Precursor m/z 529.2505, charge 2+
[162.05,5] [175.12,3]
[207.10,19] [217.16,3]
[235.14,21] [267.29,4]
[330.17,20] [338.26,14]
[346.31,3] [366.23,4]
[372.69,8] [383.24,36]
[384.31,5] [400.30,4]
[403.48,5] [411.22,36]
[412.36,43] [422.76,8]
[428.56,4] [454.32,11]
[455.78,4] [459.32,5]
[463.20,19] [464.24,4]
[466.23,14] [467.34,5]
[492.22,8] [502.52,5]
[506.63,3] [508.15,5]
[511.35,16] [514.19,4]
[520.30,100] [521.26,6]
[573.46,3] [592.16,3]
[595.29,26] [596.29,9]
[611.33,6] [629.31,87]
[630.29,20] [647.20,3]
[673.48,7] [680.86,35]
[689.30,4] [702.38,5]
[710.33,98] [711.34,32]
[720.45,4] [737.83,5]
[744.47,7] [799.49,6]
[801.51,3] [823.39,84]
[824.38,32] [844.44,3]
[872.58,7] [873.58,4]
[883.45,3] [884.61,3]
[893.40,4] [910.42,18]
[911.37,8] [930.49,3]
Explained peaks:
y1+ +R	175.12
y2+ +Y	338.26
y3+ +Q	466.23
y4+ +E	595.29
y5+ +D	710.33
y6+ +I	823.39
y6++	412.36
y7+ +S	910.42
y7++	455.78
b2+ +FS	235.14
b4+ +ID	463.20
b6+ +EQ	720.45
b7+ +Y	883.45
y7-NH3+	893.40
b2-H2O+	217.16
b3-H2O+	330.17
b6-H2O+	702.38
a2+	207.10
prec-H2O++	520.30
b4+ isotope	464.24
y3+ isotope	467.34
y4+ isotope	596.29
y5+ isotope	711.34
y6+ isotope	824.38
y7+ isotope	911.37
Putative peptide: FSIDEQYR (almost certain)
Formula: C47H68N12O16 | Monoisotopic mass: 1056.4876 Da | Precursor error: -1.1 ppm | Intensity explained: 60% | Bonds covered: 7 of 7 | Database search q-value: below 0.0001 | Neutral mass: 1056.486 Da | Residues the ladder does not order: none

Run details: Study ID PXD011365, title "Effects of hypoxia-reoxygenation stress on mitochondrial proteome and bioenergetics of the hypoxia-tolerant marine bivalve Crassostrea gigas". The sample was prepared from Magallana gigas. Conditions of this sample: material: gill mitochondria; extract: phosphoprotein-enriched mitochondrial proteins. The peptides come from proteins digested with trypsin. The fragment scans are low resolution (about ±0.5 m/z).